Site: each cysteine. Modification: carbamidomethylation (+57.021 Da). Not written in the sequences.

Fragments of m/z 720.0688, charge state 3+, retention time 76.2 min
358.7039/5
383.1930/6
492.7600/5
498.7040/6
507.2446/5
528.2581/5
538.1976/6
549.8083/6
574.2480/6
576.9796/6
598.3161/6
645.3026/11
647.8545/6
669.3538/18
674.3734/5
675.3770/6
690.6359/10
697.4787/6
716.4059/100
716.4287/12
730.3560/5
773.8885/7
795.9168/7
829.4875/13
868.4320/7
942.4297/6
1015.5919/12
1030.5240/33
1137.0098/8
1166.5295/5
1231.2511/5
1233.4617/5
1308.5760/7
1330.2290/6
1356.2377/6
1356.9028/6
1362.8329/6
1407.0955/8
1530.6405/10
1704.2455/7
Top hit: NLKPDTPYTISVLPIYPAR
ID confidence: high
Molecular formula: C101H160N24O28
Mass error: +0.5 ppm
Bond coverage: 5 of 18
Neutral mass: 2157.185 Da
Residues whose order the peaks leave open: N1-T6, P7-T9, S11-V12, P14-R19
Matched peaks: 716.41 y6, 358.70 y6²⁺, 829.49 y7, 1015.59 y9, 669.35 b6, 1030.52 b9, 507.24 b9-NH3²⁺, 574.25 PDTPY internal

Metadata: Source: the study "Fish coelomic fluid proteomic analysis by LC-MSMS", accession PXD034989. Enzyme: trypsin. These spectra were measured on timsTOF Pro.